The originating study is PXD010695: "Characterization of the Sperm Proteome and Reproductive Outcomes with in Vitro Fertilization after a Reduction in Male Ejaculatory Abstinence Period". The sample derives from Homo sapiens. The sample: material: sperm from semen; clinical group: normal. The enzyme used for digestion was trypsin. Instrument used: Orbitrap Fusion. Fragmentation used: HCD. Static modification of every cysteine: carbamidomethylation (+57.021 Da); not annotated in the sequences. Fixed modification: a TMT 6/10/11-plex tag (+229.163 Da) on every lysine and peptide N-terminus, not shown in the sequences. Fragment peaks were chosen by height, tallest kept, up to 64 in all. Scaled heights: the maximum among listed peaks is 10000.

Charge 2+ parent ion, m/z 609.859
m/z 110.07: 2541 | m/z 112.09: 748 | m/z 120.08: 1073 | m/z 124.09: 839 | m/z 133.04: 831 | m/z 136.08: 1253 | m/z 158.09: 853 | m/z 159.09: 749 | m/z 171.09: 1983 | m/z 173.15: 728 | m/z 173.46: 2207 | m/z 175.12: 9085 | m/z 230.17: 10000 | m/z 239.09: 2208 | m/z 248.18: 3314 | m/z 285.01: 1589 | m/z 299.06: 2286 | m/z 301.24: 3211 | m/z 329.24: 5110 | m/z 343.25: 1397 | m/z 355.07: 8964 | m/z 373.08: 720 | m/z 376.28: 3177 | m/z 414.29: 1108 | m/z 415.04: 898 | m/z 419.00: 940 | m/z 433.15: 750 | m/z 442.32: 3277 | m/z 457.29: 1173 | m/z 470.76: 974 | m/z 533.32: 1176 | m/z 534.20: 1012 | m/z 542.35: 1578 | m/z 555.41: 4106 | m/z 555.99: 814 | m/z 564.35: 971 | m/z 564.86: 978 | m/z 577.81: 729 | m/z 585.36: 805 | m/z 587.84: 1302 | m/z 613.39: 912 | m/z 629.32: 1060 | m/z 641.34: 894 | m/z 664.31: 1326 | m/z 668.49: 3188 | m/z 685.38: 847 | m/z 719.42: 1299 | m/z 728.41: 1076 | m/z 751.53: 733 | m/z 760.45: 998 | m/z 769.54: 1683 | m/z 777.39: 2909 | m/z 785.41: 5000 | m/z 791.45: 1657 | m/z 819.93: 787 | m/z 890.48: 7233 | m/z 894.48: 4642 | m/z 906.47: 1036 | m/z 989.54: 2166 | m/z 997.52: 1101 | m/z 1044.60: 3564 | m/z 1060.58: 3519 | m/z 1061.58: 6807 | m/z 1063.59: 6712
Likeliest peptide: VIIITCDR (0.99)
Chemical formula: C50[13C]4H96N13[15N]O15S | Bond coverage: 6 of 7 | Protein's organism: Homo sapiens | Residues whose order the peaks leave open: C6-D7
Peak identities: 175.12 is y1 | 664.31 is y5 | 777.39 is y6 | 890.48 is y7 | 329.24 is b1 | 442.32 is b2 | 555.41 is b3 | 668.49 is b4 | 769.54 is b5 | 1044.60 is b7 | 158.09 is y1-NH3 | 433.15 is y3-NH3 | 534.20 is y4-NH3 | 751.53 is b5-H2O | 301.24 is a1 | 112.09 is immonium R-NH3 | 133.04 is immonium C(cam) | 230.17 is cleaved tag